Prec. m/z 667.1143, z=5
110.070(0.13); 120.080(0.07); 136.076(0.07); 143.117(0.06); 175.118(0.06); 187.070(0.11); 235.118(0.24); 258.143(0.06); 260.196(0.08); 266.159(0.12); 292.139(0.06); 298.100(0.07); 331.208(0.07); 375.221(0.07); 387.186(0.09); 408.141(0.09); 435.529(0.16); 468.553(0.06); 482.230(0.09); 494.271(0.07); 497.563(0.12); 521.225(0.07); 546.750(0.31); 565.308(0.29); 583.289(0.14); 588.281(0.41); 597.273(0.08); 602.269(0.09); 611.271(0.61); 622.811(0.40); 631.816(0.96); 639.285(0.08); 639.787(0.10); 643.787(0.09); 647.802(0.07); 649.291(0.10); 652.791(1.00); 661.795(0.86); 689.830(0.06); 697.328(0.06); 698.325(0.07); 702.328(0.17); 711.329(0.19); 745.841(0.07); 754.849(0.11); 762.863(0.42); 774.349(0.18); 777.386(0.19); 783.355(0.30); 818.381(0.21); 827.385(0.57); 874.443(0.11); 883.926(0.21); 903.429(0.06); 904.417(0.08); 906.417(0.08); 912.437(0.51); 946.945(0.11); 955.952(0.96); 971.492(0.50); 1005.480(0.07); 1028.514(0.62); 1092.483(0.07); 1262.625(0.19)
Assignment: HKPVEGEEGEETVSGLEFDPHGPPPDAYGVR
Chance of being right: 0.99
Modified residues: none; Precursor error: -2.3 ppm; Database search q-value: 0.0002; Measured neutral mass: 3330.535 Da
Peak annotations:
imm. H: 110.070
imm. F: 120.080
imm. Y: 136.076
y1: 175.118
int EG: 187.070
int PH: 235.118
int SGL: 258.143
b2: 266.159
int PHG: 292.139
y3: 331.208
int SGLE: 387.186
b9^2: 482.230
y4: 494.271
b10^2: 546.750
y5: 565.308
y11^2: 583.289
b11-H2O^2: 602.269
b11^2: 611.271
y12-H2O^2: 622.811
y12^2: 631.816
b12-H2O^2: 652.791
b12^2: 661.795
b13-H2O^2: 702.328
b13^2: 711.329
b14-H2O^2: 745.841
b14^2: 754.849
y14^2: 762.863
b15-H2O^2: 774.349
b7: 777.386
b15^2: 783.355
y15-H2O^2: 818.381
y15^2: 827.385
y8: 874.443
y16^2: 883.926
y17-H2O^2: 903.429
b17^2: 904.417
y17^2: 912.437
y18-H2O^2: 946.945
y18^2: 955.952
y9: 971.492
y19^2: 1005.480
y10: 1028.514
b10: 1092.483
y12: 1262.625

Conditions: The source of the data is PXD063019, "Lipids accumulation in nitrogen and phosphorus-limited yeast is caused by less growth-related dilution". Organisms in this study: Yarrowia lipolytica and Rhodotorula toruloides. Sample conditions: strain: IFO0880; material: cells; method: label-free data-dependent acquisition, Orbitrap Fusion Lumos. Protein cleavage by trypsin. Fragmentation | HCD.